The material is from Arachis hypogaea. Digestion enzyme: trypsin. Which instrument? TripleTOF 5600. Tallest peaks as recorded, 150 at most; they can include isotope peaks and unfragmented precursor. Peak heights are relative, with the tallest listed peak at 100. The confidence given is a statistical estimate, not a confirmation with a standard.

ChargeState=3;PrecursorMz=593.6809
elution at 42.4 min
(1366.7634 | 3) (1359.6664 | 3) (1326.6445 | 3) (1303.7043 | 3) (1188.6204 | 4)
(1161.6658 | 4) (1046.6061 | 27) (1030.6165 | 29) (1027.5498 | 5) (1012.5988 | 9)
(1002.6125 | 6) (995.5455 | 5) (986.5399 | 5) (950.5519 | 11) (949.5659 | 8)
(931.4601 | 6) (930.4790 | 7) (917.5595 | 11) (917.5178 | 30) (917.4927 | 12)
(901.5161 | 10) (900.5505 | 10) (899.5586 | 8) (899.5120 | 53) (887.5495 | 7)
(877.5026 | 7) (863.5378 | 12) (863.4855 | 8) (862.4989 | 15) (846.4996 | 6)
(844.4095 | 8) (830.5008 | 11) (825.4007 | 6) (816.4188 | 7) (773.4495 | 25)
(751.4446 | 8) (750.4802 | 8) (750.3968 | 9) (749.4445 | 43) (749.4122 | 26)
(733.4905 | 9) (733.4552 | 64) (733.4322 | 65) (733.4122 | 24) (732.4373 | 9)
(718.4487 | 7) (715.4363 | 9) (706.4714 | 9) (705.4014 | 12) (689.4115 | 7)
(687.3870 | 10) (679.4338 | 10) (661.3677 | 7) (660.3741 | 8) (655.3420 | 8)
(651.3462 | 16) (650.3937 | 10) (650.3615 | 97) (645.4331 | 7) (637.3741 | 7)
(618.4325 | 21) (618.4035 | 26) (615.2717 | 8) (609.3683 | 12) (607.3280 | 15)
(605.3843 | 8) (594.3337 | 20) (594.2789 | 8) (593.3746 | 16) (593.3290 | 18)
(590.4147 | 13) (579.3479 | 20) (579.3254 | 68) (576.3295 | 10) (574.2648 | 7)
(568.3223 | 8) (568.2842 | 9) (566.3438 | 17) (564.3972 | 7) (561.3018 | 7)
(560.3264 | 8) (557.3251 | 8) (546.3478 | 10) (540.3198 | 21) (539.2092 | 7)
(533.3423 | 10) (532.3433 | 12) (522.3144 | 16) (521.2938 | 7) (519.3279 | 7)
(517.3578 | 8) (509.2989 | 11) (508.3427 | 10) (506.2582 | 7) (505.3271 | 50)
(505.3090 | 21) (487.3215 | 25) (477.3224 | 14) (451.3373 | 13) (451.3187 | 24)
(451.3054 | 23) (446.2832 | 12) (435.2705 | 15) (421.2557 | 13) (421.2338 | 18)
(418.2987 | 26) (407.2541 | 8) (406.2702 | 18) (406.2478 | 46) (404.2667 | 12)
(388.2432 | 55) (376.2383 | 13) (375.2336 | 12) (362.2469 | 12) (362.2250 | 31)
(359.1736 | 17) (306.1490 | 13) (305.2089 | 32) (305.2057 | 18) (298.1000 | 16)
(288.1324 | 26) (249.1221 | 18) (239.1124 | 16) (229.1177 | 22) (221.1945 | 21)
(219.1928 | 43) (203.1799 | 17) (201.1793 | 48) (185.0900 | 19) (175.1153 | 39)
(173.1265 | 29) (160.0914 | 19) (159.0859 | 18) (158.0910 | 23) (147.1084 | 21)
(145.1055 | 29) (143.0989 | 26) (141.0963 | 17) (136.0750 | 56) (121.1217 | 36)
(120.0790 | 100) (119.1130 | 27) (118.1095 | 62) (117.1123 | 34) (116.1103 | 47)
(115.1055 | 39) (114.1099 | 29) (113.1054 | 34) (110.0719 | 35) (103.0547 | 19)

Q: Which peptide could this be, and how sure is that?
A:
1) (itraq8)-TVIDPSLVAGFTVR (very high, 99%)

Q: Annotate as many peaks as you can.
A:
m/z 175.1153: y1
m/z 375.2336: y3
m/z 579.3254: y5
m/z 650.3615: y6
m/z 749.4445: y7
m/z 862.4989: y8
m/z 1046.6061: y10
m/z 687.3870: y13²⁺
m/z 505.3271: b2
m/z 618.4035: b3
m/z 733.4322: b4
m/z 830.5008: b5
m/z 917.5178: b6
m/z 1030.6165: b7
m/z 158.0910: y1-NH3
m/z 561.3018: y5-H2O
m/z 487.3215: b2-H2O
m/z 715.4363: b4-H2O
m/z 899.5120: b6-H2O
m/z 1012.5988: b7-H2O
m/z 590.4147: a3
m/z 1002.6125: a7
m/z 305.2089: tag ion
m/z 113.1054: reporter ion
m/z 114.1099: reporter ion
m/z 115.1055: reporter ion
m/z 116.1103: reporter ion
m/z 117.1123: reporter ion
m/z 118.1095: reporter ion
m/z 119.1130: reporter ion
m/z 121.1217: reporter ion

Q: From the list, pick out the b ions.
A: b2, b3, b4, b5, b6 and b7.